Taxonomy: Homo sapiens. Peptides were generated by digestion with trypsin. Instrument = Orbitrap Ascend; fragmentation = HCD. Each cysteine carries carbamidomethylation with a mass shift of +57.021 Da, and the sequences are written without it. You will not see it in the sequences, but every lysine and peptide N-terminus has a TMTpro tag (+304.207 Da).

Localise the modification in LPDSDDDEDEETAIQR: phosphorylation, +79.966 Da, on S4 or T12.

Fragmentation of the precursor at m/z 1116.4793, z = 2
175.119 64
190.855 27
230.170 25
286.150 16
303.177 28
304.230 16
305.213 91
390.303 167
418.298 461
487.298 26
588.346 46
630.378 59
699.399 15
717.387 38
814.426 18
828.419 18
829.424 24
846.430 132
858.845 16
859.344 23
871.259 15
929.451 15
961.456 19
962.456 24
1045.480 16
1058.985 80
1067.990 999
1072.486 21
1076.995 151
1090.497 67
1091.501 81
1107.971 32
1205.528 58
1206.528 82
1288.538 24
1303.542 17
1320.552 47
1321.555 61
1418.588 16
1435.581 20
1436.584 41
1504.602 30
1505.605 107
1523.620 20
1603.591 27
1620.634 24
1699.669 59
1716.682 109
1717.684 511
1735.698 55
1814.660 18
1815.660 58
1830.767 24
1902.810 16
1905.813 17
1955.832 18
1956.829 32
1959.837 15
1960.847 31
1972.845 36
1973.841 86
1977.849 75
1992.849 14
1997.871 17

Site assignment: S4 (LPDS(+79.97)DDDEDEETAIQR). The assignment to S4 agrees with y(7) at 846.430, y(9) at 1090.497 and y(10) at 1205.528, while the assignment to T12 does not.

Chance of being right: 99%
Peaks accounted for: 175.119 y(1); 303.177 y(2); 487.298 y(4); 588.346 y(5); 717.387 y(6); 846.430 y(7); 961.456 y(8); 1090.497 y(9); 1205.528 y(10); 1320.552 y(11); 1435.581 y(12); 1814.660 y(15); 418.298 b(1); 630.378 b(3); 286.150 y(2)-NH3; 828.419 y(7)-H2O; 1072.486 y(9)-H2O; 1504.602 y(13)-H3PO4; 1716.682 y(15)-H3PO4; 858.845 y(15)-H3PO4++; 699.399 b(4)-H3PO4; 814.426 b(5)-H3PO4; 929.451 b(6)-H3PO4; 1288.538 b(9)-H3PO4; 390.303 a(1); 1107.971 prec-NH3++; 305.213 intact tag; 859.344 y(15)-H3PO4++ isotope; 1091.501 y(9) isotope; 1206.528 y(10) isotope; 1321.555 y(11) isotope